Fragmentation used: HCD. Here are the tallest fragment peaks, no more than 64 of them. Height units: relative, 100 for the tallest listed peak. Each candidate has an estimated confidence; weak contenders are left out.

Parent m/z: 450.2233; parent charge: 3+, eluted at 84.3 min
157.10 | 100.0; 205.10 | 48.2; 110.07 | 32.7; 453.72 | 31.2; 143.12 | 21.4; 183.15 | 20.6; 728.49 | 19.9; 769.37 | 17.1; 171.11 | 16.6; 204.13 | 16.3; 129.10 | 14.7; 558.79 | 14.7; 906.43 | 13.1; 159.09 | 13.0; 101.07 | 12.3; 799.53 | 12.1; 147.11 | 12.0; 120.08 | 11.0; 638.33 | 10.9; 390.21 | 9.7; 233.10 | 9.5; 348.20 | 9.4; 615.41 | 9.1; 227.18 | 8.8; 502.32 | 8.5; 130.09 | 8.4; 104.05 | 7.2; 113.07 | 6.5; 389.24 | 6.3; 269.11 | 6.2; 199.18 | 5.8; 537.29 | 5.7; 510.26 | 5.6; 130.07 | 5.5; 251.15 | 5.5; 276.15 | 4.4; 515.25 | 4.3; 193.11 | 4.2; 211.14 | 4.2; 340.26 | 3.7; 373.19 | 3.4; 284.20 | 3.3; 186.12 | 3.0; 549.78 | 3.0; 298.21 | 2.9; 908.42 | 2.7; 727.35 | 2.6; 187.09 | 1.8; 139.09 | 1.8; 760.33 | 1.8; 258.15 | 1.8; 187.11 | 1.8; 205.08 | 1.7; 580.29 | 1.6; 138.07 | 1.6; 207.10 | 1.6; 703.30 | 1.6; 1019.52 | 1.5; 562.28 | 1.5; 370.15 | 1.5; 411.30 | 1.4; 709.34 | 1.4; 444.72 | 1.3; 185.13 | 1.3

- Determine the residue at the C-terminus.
  Lysine (K).

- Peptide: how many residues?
  Its length is 11 residues.

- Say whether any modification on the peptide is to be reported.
  No, none.

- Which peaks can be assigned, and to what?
  147.11	y1
204.13	y2
390.21	y3
537.29	y4
638.33	y5
769.37	y6
906.43	y7
453.72	y7++
1019.52	y8
510.26	y8++
558.79	y9++
233.10	b2
580.29	b5
129.10	y1-H2O
130.09	y1-NH3
186.12	y2-H2O
187.11	y2-NH3
444.72	y7-H2O++
549.78	y9-H2O++
562.28	b5-H2O
205.10	a2
183.15	internal-PL-CO
211.14	internal-PL
251.15	internal-LH
269.11	internal-HM
348.20	internal-PLH
370.15	internal-HMT
104.05	imm. M
110.07	imm. H
120.08	imm. F
159.09	imm. W

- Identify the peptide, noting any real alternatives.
  TMPLHMTFWGK (very strong)

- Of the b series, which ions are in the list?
  b2 and b5.